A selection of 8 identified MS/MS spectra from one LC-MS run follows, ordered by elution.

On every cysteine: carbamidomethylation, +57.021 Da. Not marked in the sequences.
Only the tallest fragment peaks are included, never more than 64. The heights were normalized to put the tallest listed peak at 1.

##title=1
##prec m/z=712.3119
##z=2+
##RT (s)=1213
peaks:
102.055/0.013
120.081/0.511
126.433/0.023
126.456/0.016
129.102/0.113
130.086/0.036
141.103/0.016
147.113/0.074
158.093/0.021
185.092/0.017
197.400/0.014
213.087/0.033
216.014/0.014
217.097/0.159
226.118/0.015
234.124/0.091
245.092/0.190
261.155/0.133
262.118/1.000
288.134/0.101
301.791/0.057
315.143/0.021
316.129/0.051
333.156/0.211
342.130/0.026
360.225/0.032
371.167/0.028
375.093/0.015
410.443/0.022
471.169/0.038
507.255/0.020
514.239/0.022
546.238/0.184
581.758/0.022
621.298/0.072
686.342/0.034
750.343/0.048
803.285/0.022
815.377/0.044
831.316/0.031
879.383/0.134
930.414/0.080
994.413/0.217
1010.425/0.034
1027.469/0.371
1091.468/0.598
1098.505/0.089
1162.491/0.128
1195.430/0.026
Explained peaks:
m/z 147.11: y1
m/z 261.16: y2
m/z 360.23: y3
m/z 507.26: y4
m/z 621.30: y5
m/z 750.34: y6
m/z 879.38: y7
m/z 994.41: y8
m/z 1091.47: y9
m/z 546.24: y9(2+)
m/z 1162.49: y10
m/z 581.76: y10(2+)
m/z 262.12: b2
m/z 333.16: b3
m/z 129.10: y1-H2O
m/z 130.09: y1-NH3
m/z 686.34: y6-CH4SO
m/z 930.41: y8-CH4SO
m/z 1027.47: y9-CH4SO
m/z 514.24: y9-CH4SO(2+)
m/z 1098.51: y10-CH4SO
m/z 245.09: b2-NH3
m/z 315.14: b3-H2O
m/z 316.13: b3-NH3
m/z 234.12: a2
m/z 185.09: internal PD-CO
m/z 213.09: internal PD
m/z 342.13: internal PDE
m/z 471.17: internal PDEE
m/z 102.06: Imm-E
m/z 120.08: Imm-F
Sequences that fit: {"FNAPDEENM(ox)VNK": "99%"}
Modified residues: oxidation on M9 | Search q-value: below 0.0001 | Residues the ladder does not order: F1-N2

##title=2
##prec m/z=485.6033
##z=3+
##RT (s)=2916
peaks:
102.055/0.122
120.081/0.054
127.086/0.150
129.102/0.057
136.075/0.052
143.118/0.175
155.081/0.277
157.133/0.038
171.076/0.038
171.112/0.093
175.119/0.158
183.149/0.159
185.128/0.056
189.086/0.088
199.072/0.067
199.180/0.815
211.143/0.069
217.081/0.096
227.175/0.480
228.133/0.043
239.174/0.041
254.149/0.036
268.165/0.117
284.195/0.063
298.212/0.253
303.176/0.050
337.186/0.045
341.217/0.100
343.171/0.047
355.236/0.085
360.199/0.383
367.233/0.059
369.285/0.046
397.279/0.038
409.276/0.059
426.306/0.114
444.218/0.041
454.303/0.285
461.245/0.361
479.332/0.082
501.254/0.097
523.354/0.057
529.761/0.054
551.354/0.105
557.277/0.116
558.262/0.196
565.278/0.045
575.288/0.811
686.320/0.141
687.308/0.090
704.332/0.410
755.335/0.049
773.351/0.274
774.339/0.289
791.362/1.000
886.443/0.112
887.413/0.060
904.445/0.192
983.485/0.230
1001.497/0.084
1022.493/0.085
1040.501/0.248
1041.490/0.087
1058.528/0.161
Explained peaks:
m/z 175.12: y1
m/z 303.18: y2
m/z 360.20: y3
m/z 461.25: y4
m/z 575.29: y5
m/z 704.33: y6
m/z 791.36: y7
m/z 904.45: y8
m/z 1001.50: y9
m/z 501.25: y9(2+)
m/z 1058.53: y10
m/z 529.76: y10(2+)
m/z 227.18: b2
m/z 298.21: b3
m/z 397.28: b4
m/z 454.30: b5
m/z 551.35: b6
m/z 343.17: y3-NH3
m/z 444.22: y4-NH3
m/z 557.28: y5-H2O
m/z 558.26: y5-NH3
m/z 686.32: y6-H2O
m/z 687.31: y6-NH3
m/z 773.35: y7-H2O
m/z 774.34: y7-NH3
m/z 886.44: y8-H2O
m/z 887.41: y8-NH3
m/z 983.49: y9-H2O
m/z 1040.50: y10-H2O
m/z 1041.49: y10-NH3
m/z 199.18: a2
m/z 369.29: a4
m/z 426.31: a5
m/z 127.09: internal GP-CO
m/z 143.12: internal AV-CO
m/z 155.08: internal GP
m/z 157.13: internal LA-CO
m/z 171.11: internal AV
m/z 183.15: internal PL-CO
m/z 185.13: internal LA
m/z 189.09: internal SE-CO
m/z 199.07: internal SE-H2O
m/z 211.14: internal PL
m/z 217.08: internal SE
m/z 228.13: internal AVG
m/z 254.15: internal VGP
m/z 268.17: internal GPL
m/z 284.20: internal LAV
m/z 341.22: internal LAVG
m/z 367.23: internal VGPL
m/z 102.06: Imm-E
Sequences that fit: {"LLAVGPLSENTGQR": "99%"}
Modified residues: none | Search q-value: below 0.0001 | Residues the ladder does not order: none

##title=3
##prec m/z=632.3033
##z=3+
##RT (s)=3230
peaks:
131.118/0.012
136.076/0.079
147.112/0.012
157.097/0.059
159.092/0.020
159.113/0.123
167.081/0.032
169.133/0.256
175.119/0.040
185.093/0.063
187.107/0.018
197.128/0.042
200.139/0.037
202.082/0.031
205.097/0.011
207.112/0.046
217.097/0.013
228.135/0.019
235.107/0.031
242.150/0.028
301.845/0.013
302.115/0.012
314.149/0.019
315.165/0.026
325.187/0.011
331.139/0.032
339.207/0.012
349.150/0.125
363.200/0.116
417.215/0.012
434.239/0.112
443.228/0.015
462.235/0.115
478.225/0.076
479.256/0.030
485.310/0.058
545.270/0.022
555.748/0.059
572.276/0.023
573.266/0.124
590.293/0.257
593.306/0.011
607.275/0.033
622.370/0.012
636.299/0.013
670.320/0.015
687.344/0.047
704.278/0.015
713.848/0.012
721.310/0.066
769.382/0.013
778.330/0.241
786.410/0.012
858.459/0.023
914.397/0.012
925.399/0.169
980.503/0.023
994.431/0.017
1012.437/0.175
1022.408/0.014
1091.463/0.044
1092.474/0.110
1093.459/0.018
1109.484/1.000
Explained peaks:
m/z 175.12: y1
m/z 363.20: y3
m/z 478.23: y4
m/z 721.31: y6
m/z 778.33: y7
m/z 925.40: y8
m/z 1012.44: y9
m/z 1109.48: y10
m/z 235.11: b2
m/z 349.15: b3
m/z 462.24: b4
m/z 590.29: b5
m/z 687.34: b6
m/z 786.41: b7
m/z 704.28: y6-NH3
m/z 1091.46: y10-H2O
m/z 217.10: b2-H2O
m/z 331.14: b3-H2O
m/z 572.28: b5-H2O
m/z 573.27: b5-NH3
m/z 670.32: b6-NH3
m/z 769.38: b7-NH3
m/z 207.11: a2
m/z 434.24: a4
m/z 157.10: internal PS-CO
m/z 167.08: internal PS-H2O
m/z 169.13: internal PV-CO
m/z 185.09: internal PS
m/z 197.13: internal PV
m/z 200.14: internal NI-CO
m/z 202.08: internal SN
m/z 205.10: internal FG
m/z 228.14: internal NI
m/z 242.15: internal IQ
m/z 315.17: internal SNI
m/z 325.19: internal QPV
Sequences that fit: {"FSNIQPVPSFGNEDSTR": "99%"}
Modified residues: none | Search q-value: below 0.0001 | Residues the ladder does not order: F1-S2, N12-E13, S15-T16

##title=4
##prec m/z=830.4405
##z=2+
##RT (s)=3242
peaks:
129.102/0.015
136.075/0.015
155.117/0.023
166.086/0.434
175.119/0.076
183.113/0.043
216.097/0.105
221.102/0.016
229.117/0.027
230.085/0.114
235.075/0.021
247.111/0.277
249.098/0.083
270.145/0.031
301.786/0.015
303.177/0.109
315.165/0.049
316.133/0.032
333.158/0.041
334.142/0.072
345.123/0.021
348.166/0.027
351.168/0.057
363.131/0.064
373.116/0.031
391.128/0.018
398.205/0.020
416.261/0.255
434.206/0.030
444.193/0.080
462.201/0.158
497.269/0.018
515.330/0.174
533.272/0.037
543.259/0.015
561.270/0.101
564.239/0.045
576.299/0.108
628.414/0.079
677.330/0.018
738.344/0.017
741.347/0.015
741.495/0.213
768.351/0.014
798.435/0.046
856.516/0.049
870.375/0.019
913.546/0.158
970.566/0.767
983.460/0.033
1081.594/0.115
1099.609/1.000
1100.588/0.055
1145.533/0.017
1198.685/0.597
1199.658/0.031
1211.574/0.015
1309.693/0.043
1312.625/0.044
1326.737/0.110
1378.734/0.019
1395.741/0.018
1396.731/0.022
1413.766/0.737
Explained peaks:
m/z 175.12: y1
m/z 303.18: y2
m/z 416.26: y3
m/z 515.33: y4
m/z 628.41: y5
m/z 741.50: y6
m/z 856.52: y7
m/z 913.55: y8
m/z 970.57: y9
m/z 1099.61: y10
m/z 1198.69: y11
m/z 1326.74: y12
m/z 1413.77: y13
m/z 247.11: b2
m/z 334.14: b3
m/z 462.20: b4
m/z 561.27: b5
m/z 1081.59: y10-H2O
m/z 1396.73: y13-NH3
m/z 183.11: b2-CH4SO
m/z 270.15: b3-CH4SO
m/z 316.13: b3-H2O
m/z 398.21: b4-CH4SO
m/z 444.19: b4-H2O
m/z 497.27: b5-CH4SO
m/z 543.26: b5-H2O
m/z 434.21: a4
m/z 533.27: a5
m/z 798.44: prec-CH4SO(2+)
m/z 216.10: internal SQ
m/z 229.12: internal VE
m/z 235.08: internal M(ox)S
m/z 315.17: internal SQV
m/z 345.12: internal M(ox)SQ-H2O
m/z 363.13: internal M(ox)SQ
Sequences that fit: {"VM(ox)SQVEGGDLLVIQR": "99%"}
Modified residues: oxidation on M2 | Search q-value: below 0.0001 | Residues the ladder does not order: V1-M2

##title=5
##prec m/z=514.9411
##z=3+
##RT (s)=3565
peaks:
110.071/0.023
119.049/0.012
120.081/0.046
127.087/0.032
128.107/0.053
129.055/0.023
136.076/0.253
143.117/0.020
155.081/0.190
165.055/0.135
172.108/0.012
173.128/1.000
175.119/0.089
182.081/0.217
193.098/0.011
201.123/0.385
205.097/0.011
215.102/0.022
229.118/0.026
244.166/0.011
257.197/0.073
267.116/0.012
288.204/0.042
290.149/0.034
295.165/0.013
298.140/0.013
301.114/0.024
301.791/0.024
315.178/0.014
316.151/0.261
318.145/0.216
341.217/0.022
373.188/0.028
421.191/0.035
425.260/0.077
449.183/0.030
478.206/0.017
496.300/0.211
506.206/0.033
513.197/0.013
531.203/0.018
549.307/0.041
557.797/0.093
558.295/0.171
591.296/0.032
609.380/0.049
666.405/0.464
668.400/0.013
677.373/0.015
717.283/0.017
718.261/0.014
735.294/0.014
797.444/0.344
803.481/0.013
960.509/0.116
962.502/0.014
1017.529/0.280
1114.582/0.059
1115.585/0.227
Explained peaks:
m/z 175.12: y1
m/z 288.20: y2
m/z 425.26: y3
m/z 496.30: y4
m/z 609.38: y5
m/z 666.41: y6
m/z 797.44: y7
m/z 960.51: y8
m/z 1017.53: y9
m/z 1114.58: y10
m/z 557.80: y10(2+)
m/z 201.12: b2
m/z 316.15: b3
m/z 298.14: b3-H2O
m/z 173.13: a2
m/z 127.09: internal PG-CO
m/z 155.08: internal PG
m/z 215.10: internal VD
m/z 229.12: internal DL
m/z 318.15: internal PGY
m/z 373.19: internal MGIA
m/z 449.18: internal PGYM
m/z 506.21: internal PGYMG
m/z 110.07: Imm-H
m/z 136.08: Imm-Y
Sequences that fit: {"TVDLPGYMGIAHLR": "99%"}
Modified residues: none | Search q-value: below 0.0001 | Residues the ladder does not order: T1-V2

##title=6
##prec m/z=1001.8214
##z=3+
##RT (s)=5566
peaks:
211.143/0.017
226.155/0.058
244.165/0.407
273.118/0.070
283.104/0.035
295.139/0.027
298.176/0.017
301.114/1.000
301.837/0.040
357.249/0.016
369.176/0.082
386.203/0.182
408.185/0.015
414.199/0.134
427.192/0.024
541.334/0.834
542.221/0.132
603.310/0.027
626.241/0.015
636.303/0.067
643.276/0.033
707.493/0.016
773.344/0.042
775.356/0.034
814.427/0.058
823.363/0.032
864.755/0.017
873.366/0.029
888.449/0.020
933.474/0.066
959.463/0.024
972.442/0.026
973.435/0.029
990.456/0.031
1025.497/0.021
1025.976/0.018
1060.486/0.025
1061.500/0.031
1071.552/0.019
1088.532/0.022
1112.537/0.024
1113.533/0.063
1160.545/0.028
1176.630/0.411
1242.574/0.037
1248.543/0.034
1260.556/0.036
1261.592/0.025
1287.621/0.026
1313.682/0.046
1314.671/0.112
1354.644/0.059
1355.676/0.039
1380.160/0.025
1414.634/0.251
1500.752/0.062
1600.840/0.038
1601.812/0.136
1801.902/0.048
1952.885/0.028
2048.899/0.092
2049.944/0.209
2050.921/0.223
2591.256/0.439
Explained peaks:
m/z 244.17: y2
m/z 357.25: y3
m/z 541.33: y5
m/z 1176.63: y10
m/z 1313.68: y11
m/z 301.11: b3
m/z 414.20: b4
m/z 226.16: y2-H2O
m/z 283.10: b3-H2O
m/z 823.36: b9-NH3
m/z 273.12: a3
m/z 386.20: a4
m/z 211.14: internal IP
m/z 298.18: internal PSL
m/z 427.19: internal PGSAN
m/z 542.22: internal PGSAND
m/z 636.30: internal PFYLD
Sequences that fit: {"DANIPGSANDTFTVTWHPFYLDPSLPK": "90%"}
Modified residues: none | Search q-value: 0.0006 | Residues the ladder does not order: D1-N3, P5-W16, P18-D22, P23-S24, P26-K27

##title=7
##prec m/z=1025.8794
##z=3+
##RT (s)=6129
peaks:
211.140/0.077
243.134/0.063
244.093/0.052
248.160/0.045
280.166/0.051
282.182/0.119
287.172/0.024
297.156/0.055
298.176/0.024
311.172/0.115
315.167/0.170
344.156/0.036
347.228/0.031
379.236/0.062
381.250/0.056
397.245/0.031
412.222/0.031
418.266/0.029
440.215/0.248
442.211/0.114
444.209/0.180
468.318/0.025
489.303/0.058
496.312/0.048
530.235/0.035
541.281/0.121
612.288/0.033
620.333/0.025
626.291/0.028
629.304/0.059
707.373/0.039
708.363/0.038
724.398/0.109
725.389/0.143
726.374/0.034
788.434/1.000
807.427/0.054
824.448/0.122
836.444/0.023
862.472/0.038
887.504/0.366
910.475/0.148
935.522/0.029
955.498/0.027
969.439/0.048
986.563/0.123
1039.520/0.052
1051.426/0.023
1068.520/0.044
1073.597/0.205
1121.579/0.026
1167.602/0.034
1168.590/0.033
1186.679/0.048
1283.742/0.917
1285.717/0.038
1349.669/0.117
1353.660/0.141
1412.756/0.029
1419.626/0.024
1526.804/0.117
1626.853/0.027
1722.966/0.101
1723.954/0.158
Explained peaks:
m/z 248.16: y2
m/z 347.23: y3
m/z 418.27: y4
m/z 489.30: y5
m/z 620.33: y6
m/z 788.43: y8
m/z 887.50: y9
m/z 986.56: y10
m/z 1073.60: y11
m/z 1186.68: y12
m/z 1283.74: y13
m/z 1412.76: y14
m/z 1526.80: y15
m/z 1722.97: y17
m/z 315.17: b3
m/z 444.21: b4
m/z 612.29: b6
m/z 725.39: b7
m/z 824.45: b8
m/z 1167.60: b12
m/z 1353.66: b13
m/z 297.16: b3-H2O
m/z 707.37: b7-H2O
m/z 708.36: b7-NH3
m/z 807.43: b8-NH3
m/z 287.17: a3
m/z 243.13: internal LE
m/z 244.09: internal NE
m/z 280.17: internal PLS-H2O
m/z 282.18: internal PAI
m/z 298.18: internal PLS
m/z 311.17: internal PVN
m/z 344.16: internal SGAQ
m/z 381.25: internal PAIV
m/z 397.25: internal PLSV
m/z 440.22: internal PVNE
m/z 442.21: internal PAMAA
m/z 496.31: internal PLSVV
m/z 541.28: internal PAMAAV
Sequences that fit: {"NSLEPAIVSGAQWPVNEPLSVVPAMAAVTK": "99%"}
Modified residues: none | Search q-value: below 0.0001 | Residues the ladder does not order: N1-L3, P5-A6, S9-Q12, P14-V15, P23-A24, T29-K30

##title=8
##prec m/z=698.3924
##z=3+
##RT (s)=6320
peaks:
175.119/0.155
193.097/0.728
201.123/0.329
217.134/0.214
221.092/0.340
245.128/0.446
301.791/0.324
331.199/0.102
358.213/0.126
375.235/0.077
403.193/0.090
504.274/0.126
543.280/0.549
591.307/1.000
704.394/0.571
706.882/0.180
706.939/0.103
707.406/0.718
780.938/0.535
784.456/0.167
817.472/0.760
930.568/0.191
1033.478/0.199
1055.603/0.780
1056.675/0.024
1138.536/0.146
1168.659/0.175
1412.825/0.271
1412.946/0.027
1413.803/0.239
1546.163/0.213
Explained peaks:
m/z 331.20: y3
m/z 543.28: y5
m/z 784.46: y7
m/z 1055.60: y10
m/z 1412.83: y13
m/z 221.09: b2
m/z 403.19: b4-H2O
m/z 193.10: a2
m/z 358.21: internal LFP
Sequences that fit: {"GYISLFPFLTGLLKPDSPK": "90%"}
Modified residues: none | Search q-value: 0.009 | Residues the ladder does not order: G1-Y2, I3-F6, P7-L9, T10-L12, L13-K14, P15-D16, S17-K19

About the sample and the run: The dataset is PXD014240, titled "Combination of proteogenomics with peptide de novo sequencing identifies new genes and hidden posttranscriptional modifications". Material from Sordaria macrospora was analysed. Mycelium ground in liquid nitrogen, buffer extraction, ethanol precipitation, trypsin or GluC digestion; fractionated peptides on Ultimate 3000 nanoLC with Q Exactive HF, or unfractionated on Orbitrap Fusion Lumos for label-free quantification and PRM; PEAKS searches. Recorded for this sample: strain: R19027 (wild type); genotype: wild type; genome: PRJNA391581; material: mycelium; time: 7 days; medium: BMM liquid medium; method: trypsin digestion, pH 8. Proteins were subjected to digestion with trypsin.